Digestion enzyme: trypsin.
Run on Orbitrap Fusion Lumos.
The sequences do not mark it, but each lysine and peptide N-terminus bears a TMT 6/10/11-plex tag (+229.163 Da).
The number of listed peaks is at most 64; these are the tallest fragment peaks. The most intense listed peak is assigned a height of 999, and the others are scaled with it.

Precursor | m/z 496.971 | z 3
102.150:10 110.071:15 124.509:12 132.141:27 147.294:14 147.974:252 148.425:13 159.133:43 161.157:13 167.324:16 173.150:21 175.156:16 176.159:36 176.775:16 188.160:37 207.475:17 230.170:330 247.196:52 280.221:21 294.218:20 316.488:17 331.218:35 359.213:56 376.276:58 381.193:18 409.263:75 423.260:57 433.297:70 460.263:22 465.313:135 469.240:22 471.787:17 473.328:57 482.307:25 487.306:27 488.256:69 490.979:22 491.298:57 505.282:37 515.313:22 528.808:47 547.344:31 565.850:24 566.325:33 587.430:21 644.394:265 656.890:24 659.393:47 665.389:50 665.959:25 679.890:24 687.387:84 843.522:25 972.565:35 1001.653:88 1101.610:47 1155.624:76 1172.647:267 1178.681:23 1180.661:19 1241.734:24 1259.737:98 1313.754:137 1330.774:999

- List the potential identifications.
  EEKPNGK
Confidence: confident, 99%

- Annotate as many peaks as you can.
  376.276 y1, 433.297 y2, 547.344 y3, 644.394 y4, 1001.653 y5, 565.850 y6^2, 359.213 b1, 488.256 b2, 423.260 b3^2, 471.787 b4^2, 528.808 b5^2, 331.218 a1, 460.263 a2, 491.298 p-NH3^3, 230.170 tag ion